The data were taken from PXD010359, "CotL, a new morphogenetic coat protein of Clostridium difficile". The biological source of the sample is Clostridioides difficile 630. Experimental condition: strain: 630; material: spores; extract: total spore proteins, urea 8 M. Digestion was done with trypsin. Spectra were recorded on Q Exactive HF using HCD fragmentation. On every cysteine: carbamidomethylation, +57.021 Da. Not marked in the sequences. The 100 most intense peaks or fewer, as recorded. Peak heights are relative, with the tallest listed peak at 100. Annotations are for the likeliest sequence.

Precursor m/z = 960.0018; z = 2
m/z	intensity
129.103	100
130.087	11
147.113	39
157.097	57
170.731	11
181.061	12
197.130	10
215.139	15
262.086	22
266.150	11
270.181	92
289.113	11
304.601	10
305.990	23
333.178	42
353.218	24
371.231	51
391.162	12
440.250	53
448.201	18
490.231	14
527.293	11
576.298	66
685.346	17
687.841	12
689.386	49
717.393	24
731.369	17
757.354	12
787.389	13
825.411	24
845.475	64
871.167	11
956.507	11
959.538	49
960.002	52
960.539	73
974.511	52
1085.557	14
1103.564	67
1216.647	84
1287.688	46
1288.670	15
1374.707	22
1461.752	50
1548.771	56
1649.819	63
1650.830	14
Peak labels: 147.113 = y1 +K, 333.178 = y3 +GE, 448.201 = y4 +D, 576.298 = y5 +K, 689.386 = y6 +I, 845.475 = y8 +GV, 974.511 = y9 +E, 1103.564 = y10 +E, 1216.647 = y11 +L, 1287.688 = y12 +A, 1374.707 = y13 +S, 1461.752 = y14 +S, 731.369 = y14(2+), 1548.771 = y15 +S, 1649.819 = y16 +T, 825.411 = y16(2+), 157.097 = b1 +[Carbamyl]-L, 270.181 = b2 +I, 371.231 = b3 +T, 130.087 = y1-NH3, 956.507 = y9-H2O, 1085.557 = y10-H2O, 353.218 = b3-H2O, 440.250 = b4-H2O, 685.346 = b7-H2O, 129.103 = a1, 960.002 = prec(2+), 197.130 = int. IT-H2O, 215.139 = int. IT, 1650.830 = y16 iso1
Proposed peptides:
  [Carbamyl]-LITSSSALEEGVIKDGEK (confidence 0.90)
Mods: carbamylation on the N-terminus | Monoisotopic mass: 1917.9895 Da | Error: -0.2 ppm | Share of listed intensity explained: 79% | Bonds covered: 15 of 17 | Source protein: Stage V sporulation protein D (Sporulation-specific penicillin-binding protein) (spoVD, Q182Z0) | Protein positions: 315-332 | Organism: Clostridioides difficile | Measured neutral mass: 1917.989 Da | Order taken from the database: G11-V12, G16-E17